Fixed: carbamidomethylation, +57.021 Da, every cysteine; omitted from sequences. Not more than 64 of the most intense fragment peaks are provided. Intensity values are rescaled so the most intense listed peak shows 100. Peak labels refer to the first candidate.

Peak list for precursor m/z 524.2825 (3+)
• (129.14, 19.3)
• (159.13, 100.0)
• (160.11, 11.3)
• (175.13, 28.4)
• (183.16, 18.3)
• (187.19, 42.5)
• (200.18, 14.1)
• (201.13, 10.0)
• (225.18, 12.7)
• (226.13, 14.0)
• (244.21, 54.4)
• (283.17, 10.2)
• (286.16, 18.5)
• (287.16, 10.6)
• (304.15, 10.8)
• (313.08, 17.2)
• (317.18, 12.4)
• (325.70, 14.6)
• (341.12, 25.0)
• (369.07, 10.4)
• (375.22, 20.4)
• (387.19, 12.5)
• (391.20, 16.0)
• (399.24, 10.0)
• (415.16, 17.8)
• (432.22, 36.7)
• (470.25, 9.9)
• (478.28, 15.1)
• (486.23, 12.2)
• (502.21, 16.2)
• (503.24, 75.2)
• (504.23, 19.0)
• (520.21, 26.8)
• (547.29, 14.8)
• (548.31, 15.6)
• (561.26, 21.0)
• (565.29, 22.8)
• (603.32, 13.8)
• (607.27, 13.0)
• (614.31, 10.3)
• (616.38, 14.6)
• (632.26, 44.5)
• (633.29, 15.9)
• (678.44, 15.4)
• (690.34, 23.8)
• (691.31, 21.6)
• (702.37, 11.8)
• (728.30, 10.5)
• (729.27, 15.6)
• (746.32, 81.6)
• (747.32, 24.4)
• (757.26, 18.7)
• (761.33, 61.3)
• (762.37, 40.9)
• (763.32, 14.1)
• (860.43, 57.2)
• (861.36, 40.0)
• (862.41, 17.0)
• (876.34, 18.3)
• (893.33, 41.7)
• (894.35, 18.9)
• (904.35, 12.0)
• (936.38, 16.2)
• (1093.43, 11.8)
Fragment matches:
- 175.13: y1
- 283.17: b5^2+
- 286.16: y2-H2O
- 304.15: y2
- 415.16: y3-NH3
- 432.22: y3
- 470.25: b8^2+
- 478.28: b4
- 486.23: y4-NH3
- 503.24: y4
- 504.23: y4 isotope
- 547.29: y9^2+ or b5-H2O
- 548.31: b5-NH3
- 561.26: b10-H2O^2+
- 565.29: b5
- 632.26: y5
- 633.29: y5 isotope
- 678.44: b6
- 729.27: y6-NH3
- 746.32: y6
- 747.32: y6 isotope
- 876.34: y7-NH3
- 893.33: y7
- 894.35: y7 isotope
- 1093.43: y9
First choice: KLVHSLFNEAQER
Probability correct: 99%
Formula: C69H111N21O21; Calculated mass: 1569.8263 Da; Precursor mass error: -0.4 ppm; Bond coverage: 9 of 12; Protein: Large ribosomal subunit protein bL17 (rplQ, Q110D2); Residues: 74-86; Order not fixed by the main ion series: K1-H4

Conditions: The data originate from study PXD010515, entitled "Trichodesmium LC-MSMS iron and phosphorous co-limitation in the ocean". Sample: Trichodesmium erythraeum IMS101. Recorded for this sample: strain: IMS101. Protein digestion was performed with trypsin. MS instrument: Orbitrap Fusion. Expect fragment mass errors of up to 0.5 m/z.